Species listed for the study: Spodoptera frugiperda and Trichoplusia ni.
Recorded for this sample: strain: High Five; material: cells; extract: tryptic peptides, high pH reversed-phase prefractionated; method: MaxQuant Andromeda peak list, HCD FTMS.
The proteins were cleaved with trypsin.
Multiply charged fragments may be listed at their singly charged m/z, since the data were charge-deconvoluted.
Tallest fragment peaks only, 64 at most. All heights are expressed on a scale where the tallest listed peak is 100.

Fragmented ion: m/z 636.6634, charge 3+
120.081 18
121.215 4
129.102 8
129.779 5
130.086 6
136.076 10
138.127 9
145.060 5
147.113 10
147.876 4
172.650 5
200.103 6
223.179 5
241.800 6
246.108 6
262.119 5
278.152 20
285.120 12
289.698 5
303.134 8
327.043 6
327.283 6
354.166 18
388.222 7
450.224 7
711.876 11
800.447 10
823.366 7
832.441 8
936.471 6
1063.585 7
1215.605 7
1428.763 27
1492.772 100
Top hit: SGTGIAAMSVM[Oxidation]RPELIMK
P(correct): 45%
Runners-up: SGTGIAAM[Oxidation]SVMRPELIMK, 45%
The fragments leave the site open.
Assignments, assuming the first:
- 147.113: y1
- 278.152: y2
- 1492.772: y13
- 145.060: b2
- 246.108: b3
- 303.134: b4
- 129.102: y1-H2O
- 130.086: y1-NH3
- 1428.763: y13-CH4SO
- 285.120: b4-H2O